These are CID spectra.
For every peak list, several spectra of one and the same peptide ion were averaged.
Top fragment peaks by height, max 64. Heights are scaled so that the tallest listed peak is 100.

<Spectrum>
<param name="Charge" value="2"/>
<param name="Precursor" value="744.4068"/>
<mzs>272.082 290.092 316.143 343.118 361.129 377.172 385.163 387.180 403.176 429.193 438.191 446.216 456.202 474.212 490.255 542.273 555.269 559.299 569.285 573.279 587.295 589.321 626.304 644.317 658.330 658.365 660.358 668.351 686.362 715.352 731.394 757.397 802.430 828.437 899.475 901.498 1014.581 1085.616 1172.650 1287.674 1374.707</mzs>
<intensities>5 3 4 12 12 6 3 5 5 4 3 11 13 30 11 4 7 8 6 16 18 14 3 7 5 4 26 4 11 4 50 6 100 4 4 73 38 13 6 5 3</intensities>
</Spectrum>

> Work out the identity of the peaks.
377.172 → y3+ +SDR
490.255 → y4+ +L
589.321 → y5+ +V
660.358 → y6+ +A
731.394 → y7+ +A
802.430 → y8+ +A
901.498 → y9+ +V
1014.581 → y10+ +L
1085.616 → y11+ +A
1172.650 → y12+ +S
1287.674 → y13+ +D
1374.707 → y14+ +S
316.143 → b3+ +ISD
403.176 → b4+ +S
474.212 → b5+ +A
587.295 → b6+ +L
686.362 → b7+ +V
757.397 → b8+ +A
828.437 → b9+ +A
899.475 → b10+ +A
385.163 → b4-H2O+
456.202 → b5-H2O+
569.285 → b6-H2O+
668.351 → b7-H2O+
446.216 → a5+
559.299 → a6+
658.365 → a7+
272.082 → int(SDS-H2O)
290.092 → int(SDS)
361.129 → int(SDSA)
387.180 → int(DSAL)

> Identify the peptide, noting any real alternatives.
ISDSALVAAAVLSDR
Confidence: 0.99

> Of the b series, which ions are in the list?
b3, b4, b5, b6, b7, b8, b9 and b10.

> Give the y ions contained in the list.
y3, y4, y5, y6, y7, y8, y9, y10, y11, y12, y13 and y14.

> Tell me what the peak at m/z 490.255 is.
The identity of the m/z 490.255 peak is y4+: the last 4 residues (LSDR), charge 1+.